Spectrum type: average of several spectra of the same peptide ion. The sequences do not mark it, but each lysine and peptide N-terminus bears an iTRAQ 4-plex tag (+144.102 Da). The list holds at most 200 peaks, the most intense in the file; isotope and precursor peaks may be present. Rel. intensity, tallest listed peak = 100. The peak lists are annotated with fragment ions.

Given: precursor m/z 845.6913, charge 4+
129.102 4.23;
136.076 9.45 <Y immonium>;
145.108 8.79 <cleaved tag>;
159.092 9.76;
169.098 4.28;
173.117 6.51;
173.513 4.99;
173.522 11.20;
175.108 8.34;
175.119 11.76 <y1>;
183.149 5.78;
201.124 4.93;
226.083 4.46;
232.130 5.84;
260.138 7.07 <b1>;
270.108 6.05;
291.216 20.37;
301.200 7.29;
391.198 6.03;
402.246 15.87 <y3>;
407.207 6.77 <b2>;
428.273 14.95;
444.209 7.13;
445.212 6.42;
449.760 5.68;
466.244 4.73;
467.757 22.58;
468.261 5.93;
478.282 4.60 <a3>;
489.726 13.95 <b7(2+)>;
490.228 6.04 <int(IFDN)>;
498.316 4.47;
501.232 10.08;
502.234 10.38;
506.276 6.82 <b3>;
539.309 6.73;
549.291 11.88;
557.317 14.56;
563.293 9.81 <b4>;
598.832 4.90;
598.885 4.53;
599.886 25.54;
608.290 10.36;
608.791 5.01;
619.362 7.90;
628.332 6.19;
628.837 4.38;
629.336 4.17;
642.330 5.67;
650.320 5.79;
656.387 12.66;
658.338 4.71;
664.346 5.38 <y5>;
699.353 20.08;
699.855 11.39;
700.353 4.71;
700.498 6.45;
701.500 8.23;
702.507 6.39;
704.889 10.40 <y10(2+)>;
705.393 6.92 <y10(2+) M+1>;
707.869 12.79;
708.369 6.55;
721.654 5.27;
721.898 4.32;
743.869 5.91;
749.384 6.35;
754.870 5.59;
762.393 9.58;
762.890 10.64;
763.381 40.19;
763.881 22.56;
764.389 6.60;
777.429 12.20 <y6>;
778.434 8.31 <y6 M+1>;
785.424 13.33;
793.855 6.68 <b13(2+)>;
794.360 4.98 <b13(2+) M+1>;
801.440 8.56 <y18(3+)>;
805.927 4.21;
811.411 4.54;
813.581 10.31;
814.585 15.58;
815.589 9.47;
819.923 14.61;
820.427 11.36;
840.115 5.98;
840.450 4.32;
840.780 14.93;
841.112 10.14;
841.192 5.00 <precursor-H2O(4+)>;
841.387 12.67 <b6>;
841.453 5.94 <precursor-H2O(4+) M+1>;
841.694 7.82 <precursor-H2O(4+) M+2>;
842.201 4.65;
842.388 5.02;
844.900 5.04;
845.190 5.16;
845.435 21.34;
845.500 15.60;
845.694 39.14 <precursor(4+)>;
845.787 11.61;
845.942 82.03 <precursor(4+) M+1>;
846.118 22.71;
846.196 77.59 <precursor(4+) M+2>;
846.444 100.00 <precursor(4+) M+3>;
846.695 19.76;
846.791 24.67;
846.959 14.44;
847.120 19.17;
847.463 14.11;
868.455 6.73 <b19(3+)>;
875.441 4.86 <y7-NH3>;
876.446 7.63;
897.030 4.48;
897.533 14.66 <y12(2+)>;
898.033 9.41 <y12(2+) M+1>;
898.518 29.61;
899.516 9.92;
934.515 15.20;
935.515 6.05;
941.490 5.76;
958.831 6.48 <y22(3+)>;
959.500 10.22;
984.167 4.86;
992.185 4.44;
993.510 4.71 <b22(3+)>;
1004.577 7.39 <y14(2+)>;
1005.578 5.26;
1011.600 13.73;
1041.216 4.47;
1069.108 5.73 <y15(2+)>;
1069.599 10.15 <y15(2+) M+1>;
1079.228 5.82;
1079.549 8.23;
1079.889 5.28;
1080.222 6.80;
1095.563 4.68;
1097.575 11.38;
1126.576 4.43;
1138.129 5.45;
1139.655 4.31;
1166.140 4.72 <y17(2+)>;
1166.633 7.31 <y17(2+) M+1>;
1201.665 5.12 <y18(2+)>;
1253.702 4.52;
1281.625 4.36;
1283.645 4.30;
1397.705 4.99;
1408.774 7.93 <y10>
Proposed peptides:
1. DFVGYDHAGHEVDLKPFKDIFDNIR, probability 99%
PTMs: only the fixed ones
Intensity explained: 36%
Cleavages seen: 15 of 24
Stretches of unproven order: Y5-D6, G9-H10, V12-D13, L14-K15, P16-D19, F21-D22, N23-I24

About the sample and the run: Sample origin: Plasmodium falciparum. Fragmentation by HCD.